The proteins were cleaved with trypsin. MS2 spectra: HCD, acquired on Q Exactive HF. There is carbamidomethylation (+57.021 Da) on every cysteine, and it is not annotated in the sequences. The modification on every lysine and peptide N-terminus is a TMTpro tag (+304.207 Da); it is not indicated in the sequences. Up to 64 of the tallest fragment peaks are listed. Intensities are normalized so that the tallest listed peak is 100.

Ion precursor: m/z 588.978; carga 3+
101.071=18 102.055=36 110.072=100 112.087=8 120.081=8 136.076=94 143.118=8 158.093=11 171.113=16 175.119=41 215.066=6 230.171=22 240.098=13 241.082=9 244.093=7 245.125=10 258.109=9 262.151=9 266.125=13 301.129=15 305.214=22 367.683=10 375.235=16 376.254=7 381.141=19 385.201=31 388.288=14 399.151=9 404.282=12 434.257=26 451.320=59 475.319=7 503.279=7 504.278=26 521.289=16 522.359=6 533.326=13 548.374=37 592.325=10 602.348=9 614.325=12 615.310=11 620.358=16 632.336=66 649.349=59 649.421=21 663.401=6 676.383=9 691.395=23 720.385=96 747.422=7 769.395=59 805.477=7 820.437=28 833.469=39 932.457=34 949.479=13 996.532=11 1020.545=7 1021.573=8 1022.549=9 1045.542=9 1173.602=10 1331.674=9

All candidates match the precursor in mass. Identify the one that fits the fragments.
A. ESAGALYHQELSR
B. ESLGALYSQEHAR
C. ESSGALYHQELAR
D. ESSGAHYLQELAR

Candidate A: ESAGALYHQELSR. b and y ion matches: 18 for A, 5 for B, 4 for C and 4 for D.

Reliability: 99%
Identified fragments: 101.071 is imm(Q) | 102.055 is imm(E) | 110.072 is imm(H) | 112.087 is imm(R-NH3) | 136.076 is imm(Y) | 158.093 is y1-NH3 | 175.119 is y1 | 240.098 is internal QE-H2O | 245.125 is y2-NH3 | 258.109 is internal QE | 262.151 is y2 | 266.125 is internal HQ | 301.129 is internal YH | 305.214 is intact tag | 375.235 is y3 | 385.201 is y6++ | 434.257 is b1 | 503.279 is b2-H2O | 504.278 is y4 | 521.289 is b2 | 592.325 is b3 | 614.325 is y5-H2O | 615.310 is y5-NH3 | 632.336 is y5 | 649.349 is b4 | 720.385 is b5 | 769.395 is y6 | 805.477 is a6 | 833.469 is b6 | 932.457 is y7 | 996.532 is b7 | 1045.542 is y8 | 1173.602 is y10 | 1331.674 is y12